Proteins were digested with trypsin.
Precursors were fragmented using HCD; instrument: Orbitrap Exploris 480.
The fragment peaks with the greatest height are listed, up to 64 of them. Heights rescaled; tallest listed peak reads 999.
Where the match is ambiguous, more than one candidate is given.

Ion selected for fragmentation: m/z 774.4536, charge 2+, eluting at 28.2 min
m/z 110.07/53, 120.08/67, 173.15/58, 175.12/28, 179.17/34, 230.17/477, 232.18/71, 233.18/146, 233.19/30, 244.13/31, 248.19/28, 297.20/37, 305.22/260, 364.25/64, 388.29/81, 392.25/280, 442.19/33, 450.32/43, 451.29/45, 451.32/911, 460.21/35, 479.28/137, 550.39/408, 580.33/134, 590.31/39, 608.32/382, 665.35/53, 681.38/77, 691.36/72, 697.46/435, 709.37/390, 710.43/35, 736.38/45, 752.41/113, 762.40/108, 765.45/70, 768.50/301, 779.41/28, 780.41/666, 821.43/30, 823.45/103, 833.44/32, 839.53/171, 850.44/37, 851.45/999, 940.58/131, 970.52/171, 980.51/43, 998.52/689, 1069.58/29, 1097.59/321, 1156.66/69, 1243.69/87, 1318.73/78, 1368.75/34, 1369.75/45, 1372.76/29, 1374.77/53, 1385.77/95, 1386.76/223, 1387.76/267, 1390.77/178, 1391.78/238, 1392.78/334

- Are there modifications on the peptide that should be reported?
  Yes, this peptide has a TMTpro tag on the N-terminus and a TMTpro tag on K9.

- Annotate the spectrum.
  451.32 y1+, 550.39 y2+, 697.46 y3+, 768.50 y4+, 839.53 y5+, 940.58 y6+, 1156.66 y8+, 392.25 b1+, 479.28 b2+, 608.32 b3+, 709.37 b4+, 780.41 b5+, 851.45 b6+, 998.52 b7+, 1097.59 b8+, 590.31 b3-H2O+, 691.36 b4-H2O+, 762.40 b5-H2O+, 833.44 b6-H2O+, 980.51 b7-H2O+, 364.25 a1+, 451.29 a2+, 580.33 a3+, 681.38 a4+, 752.41 a5+, 823.45 a6+, 970.52 a7+, 1069.58 a8+, 765.45 parent-H2O++, 244.13 internal-TAA, 120.08 immonium F, 305.22 cleaved tag

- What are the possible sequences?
  (tmtpro)-SSETAAFVK(tmtpro)
Match probability: 99%

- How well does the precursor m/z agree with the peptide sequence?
  The mass error is +4.8 ppm, as the calculated m/z is 774.4499.

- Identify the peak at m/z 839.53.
  The ion observed at m/z 839.53 is y5+. It represents the last 5 residues (AAFVK), charge 1+.

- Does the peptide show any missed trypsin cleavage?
  None were missed.